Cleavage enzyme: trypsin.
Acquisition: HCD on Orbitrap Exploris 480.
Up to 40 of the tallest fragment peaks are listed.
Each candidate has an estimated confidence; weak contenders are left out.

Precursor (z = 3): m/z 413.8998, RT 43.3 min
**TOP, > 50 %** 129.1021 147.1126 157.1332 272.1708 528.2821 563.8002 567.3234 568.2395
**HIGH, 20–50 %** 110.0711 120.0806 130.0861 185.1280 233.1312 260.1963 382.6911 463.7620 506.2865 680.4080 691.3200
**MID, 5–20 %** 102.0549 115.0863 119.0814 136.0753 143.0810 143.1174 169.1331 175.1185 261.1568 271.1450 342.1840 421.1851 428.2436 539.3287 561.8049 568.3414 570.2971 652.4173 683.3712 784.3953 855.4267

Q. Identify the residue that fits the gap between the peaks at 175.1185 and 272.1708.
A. The observed gap, 97.0523, agrees with the residue mass of proline (P), 97.0528.

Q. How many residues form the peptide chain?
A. A total of 12 residues.

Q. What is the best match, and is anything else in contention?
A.
  LAEAAGGIREPR (firm)

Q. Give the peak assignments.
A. y1 +R = 175.1185 | y2 +P = 272.1708 | y8^2 = 428.2436 | y9^2 +A = 463.7620 | y10^2 +E = 528.2821 | y11^2 +A = 563.8002 | b2 +LA = 185.1280 | b8 = 683.3712 | a2 = 157.1332 | E immonium = 102.0549

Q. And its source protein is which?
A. HTH-type transcriptional regulator TtuA (RL3573, Q1MDB6, Rhizobium johnstonii), residues 173 to 184; it is shared, with other genes numbering 3.

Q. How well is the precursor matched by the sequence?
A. The theoretical value, m/z 413.8983, yields a relative error of +3.6 ppm.

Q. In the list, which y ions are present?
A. y1, y2, y8, y9, y10 and y11.